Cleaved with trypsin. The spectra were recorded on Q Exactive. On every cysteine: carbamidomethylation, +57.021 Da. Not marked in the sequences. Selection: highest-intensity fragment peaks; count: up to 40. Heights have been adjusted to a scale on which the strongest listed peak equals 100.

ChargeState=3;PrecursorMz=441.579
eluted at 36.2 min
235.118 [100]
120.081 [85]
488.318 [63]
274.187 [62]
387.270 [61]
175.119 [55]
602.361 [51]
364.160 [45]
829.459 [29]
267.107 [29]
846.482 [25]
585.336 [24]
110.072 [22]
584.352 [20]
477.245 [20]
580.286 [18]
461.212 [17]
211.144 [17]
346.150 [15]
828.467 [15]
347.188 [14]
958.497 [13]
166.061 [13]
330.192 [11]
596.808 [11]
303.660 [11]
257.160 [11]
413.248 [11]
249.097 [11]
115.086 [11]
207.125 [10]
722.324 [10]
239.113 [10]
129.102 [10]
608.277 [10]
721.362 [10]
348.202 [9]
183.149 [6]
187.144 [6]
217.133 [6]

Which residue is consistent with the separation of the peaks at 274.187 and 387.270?
Here the gap is 113.083, a match for leucine or isoleucine (L/I) with its residue mass of 113.084.

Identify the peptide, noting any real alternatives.
IPHEPFNTLVR
Chance of being right: 99%
Other contenders: -

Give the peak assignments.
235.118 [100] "internal-PH"
120.081 [85] "imm(F)"
488.318 [63] "y4"
274.187 [62] "y2"
387.270 [61] "y3"
175.119 [55] "y1"
602.361 [51] "y5"
364.160 [45] "internal-PHE"
829.459 [29] "y7-NH3"
267.107 [29] "internal-HE"
846.482 [25] "y7"
585.336 [24] "y5-NH3"
110.072 [22] "imm(H)"
584.352 [20] "y5-H2O"
477.245 [20] "b4"
580.286 [18] "?"
461.212 [17] "internal-PHEP"
211.144 [17] "b2"
346.150 [15] "internal-PHE-H2O"
828.467 [15] "y7-H2O"
347.188 [14] "?"
958.497 [13] "y8-NH3"
166.061 [13] "?"
330.192 [11] "b3-H2O"
596.808 [11] "y10-NH3^2+"
303.660 [11] "?"
257.160 [11] "y2-NH3"
413.248 [11] "?"
249.097 [11] "internal-HE-H2O"
115.086 [11] "?"
207.125 [10] "internal-PH-CO"
722.324 [10] "internal-PHEPFN"
239.113 [10] "internal-HE-CO"
129.102 [10] "?"
608.277 [10] "internal-PHEPF"
721.362 [10] "b6"
348.202 [9] "b3"
183.149 [6] "a2"
187.144 [6] "?"
217.133 [6] "?"

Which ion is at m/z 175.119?
The peak at m/z 175.119 is y1: the last residue (R), charge 1+.